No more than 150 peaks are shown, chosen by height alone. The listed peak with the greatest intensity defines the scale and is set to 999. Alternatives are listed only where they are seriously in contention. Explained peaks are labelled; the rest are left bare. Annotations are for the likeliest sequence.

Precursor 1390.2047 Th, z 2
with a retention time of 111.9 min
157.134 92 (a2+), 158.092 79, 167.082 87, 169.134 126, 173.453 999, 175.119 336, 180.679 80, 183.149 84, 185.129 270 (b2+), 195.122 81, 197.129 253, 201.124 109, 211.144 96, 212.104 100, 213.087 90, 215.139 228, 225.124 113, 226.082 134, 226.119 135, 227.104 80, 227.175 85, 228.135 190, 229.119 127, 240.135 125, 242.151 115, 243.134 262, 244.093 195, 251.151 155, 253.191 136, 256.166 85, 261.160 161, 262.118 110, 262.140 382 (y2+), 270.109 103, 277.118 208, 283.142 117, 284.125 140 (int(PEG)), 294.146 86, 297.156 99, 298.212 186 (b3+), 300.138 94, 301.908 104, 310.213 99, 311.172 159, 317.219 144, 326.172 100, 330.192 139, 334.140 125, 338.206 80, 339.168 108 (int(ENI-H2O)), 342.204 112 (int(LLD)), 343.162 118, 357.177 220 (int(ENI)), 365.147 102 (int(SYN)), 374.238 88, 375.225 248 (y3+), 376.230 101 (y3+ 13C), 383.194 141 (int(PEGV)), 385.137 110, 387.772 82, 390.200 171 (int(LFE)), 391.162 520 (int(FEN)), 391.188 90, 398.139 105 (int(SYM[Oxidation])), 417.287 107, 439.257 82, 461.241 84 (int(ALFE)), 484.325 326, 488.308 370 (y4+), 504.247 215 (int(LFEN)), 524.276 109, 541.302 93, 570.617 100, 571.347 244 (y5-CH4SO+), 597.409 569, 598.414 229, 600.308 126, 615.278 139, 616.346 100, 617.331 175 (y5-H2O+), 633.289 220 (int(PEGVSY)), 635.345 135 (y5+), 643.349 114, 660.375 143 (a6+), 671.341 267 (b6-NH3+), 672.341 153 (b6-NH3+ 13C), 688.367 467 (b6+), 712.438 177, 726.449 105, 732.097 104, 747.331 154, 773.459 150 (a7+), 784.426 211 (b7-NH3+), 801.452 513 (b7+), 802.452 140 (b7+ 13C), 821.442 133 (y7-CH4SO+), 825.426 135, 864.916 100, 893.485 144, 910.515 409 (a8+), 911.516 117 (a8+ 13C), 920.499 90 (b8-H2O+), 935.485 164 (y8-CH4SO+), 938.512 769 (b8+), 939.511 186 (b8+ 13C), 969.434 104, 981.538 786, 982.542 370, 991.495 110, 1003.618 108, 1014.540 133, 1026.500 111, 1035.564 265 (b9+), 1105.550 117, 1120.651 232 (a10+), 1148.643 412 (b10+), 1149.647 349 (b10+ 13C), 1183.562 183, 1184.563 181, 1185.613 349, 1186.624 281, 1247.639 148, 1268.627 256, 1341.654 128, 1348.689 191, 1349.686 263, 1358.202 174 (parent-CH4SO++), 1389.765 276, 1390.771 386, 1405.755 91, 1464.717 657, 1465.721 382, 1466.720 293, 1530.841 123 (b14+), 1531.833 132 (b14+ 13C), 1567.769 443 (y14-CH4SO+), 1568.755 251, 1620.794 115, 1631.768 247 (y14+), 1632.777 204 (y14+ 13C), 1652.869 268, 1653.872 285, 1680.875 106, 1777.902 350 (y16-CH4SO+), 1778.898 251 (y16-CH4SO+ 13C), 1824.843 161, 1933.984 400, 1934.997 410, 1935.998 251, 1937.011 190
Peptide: LALFENIHPIPEGVSYNSYM[Oxidation]LLDK
ID confidence: very strong
Also possible: none
Mods: oxidation on M20
Calculated mass: 2778.3939 Da
Error: +0.4 ppm
Protein: Metallo-beta-lactamase domain protein (HMPREF0397_1186, D5RDA1)
Species: Fusobacterium nucleatum
Measured neutral mass: 2778.395 Da
Order taken from the database: L1-A2, F4-N6, P11-V14, S15-Y19, D23-K24

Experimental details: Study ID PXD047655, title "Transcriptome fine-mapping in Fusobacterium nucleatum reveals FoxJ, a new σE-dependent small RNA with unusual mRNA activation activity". The sample was obtained from Fusobacterium nucleatum subsp. nucleatum ATCC 23726. The proteins underwent trypsin digestion. The measurements used Orbitrap Fusion as the mass spectrometer and HCD for fragmentation.